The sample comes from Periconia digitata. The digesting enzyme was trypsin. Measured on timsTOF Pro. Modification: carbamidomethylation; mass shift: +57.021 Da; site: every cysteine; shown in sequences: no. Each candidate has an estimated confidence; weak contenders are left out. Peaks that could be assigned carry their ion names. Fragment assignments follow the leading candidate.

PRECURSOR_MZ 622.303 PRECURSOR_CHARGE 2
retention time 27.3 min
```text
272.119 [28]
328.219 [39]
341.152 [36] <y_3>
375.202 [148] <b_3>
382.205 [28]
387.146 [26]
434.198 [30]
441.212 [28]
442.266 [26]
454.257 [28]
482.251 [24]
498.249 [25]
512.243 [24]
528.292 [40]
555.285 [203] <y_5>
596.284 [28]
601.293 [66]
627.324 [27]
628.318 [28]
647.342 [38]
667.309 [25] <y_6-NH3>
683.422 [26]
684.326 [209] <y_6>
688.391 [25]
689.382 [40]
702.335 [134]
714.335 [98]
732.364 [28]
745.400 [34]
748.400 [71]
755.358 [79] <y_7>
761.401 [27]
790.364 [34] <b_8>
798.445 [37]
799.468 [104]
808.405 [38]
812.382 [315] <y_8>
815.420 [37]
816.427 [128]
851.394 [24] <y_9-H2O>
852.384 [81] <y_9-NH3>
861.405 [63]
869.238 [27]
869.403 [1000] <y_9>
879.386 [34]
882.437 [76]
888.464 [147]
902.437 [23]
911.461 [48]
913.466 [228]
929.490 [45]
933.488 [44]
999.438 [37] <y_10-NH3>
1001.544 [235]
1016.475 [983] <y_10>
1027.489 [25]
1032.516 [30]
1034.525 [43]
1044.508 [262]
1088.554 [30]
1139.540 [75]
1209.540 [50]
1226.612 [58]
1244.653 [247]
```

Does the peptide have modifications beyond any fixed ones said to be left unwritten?
No reportable modification.

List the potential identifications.
NLFGGAETLNAH
Probability correct: 0.99
Alternatives: none close

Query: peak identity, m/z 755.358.
m/z 755.358 represents y_7, namely the last 7 residues (AETLNAH), charge 1+.

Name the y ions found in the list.
y3, y5, y6, y7, y8, y9 and y10.

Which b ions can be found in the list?
b3 and b8.